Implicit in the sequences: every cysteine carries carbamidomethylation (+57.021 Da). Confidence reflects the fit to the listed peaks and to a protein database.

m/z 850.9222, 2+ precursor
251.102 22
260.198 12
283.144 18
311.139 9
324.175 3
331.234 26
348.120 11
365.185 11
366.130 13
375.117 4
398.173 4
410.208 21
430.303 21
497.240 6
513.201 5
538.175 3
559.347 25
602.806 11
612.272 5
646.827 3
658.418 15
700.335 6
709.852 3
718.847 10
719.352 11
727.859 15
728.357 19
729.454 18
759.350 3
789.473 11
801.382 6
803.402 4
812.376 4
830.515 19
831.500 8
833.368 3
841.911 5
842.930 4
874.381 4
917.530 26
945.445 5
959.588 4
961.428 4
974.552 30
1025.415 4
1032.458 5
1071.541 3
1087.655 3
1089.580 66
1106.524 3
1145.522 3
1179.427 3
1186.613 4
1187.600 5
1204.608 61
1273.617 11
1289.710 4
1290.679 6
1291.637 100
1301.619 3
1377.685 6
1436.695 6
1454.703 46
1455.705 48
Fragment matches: 251.102 = int. YS | 260.198 = y2+ | 283.144 = int. FY-CO | 311.139 = int. FY | 331.234 = y3+ | 348.120 = int. YSD-H2O | 366.130 = int. YSD | 375.117 = int. SDN(deam)G | 398.173 = int. FYS | 410.208 = b3+ | 430.303 = y4+ | 497.240 = b4+ | 513.201 = int. FYSD | 559.347 = y5+ | 602.806 = y12++ | 612.272 = b5+ | 658.418 = y6+ | 718.847 = y14-H2O++ | 719.352 = y14-H2O++ 13C | 727.859 = y14++ | 728.357 = y14++ 13C | 729.454 = y7+ | 801.382 = y15++ | 841.911 = precursor-H2O++ | 917.530 = y9+ | 974.552 = y10+ | 1025.415 = b10-H2O+ | 1089.580 = y11+ | 1204.608 = y12+ | 1273.617 = y13-H2O+ | 1291.637 = y13+ | 1436.695 = y14-H2O+ | 1454.703 = y14+ | 1455.705 = y14+ 13C
Proposed peptide: VFYSDN(deam)GSTAVEVAIK
Est. probability: 99%
Calculated mass: 1699.8305 Da
Mass error: -0.4 ppm
Share of listed intensity explained: 82%
Cleavages seen: 13 of 15
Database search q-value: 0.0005
From protein: Adenosylmethionine-8-amino-7-oxononanoate aminotransferase (bioA, A0AAF1D818)
Neutral mass: 1699.830 Da

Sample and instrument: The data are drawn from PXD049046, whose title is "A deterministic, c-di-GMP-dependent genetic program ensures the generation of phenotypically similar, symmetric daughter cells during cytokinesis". The material is from Myxococcus xanthus. The sample: material: cells; treatment: biotin 100 µM and cephalexin 35 µg/ml; time: 4 h; medium: 1% CTT liquid medium; extract: streptavidin enrichment of biotinylated proteins, on-bead tryptic digest. Protease for the digest: trypsin. Measured on Orbitrap Exploris 480 (HCD).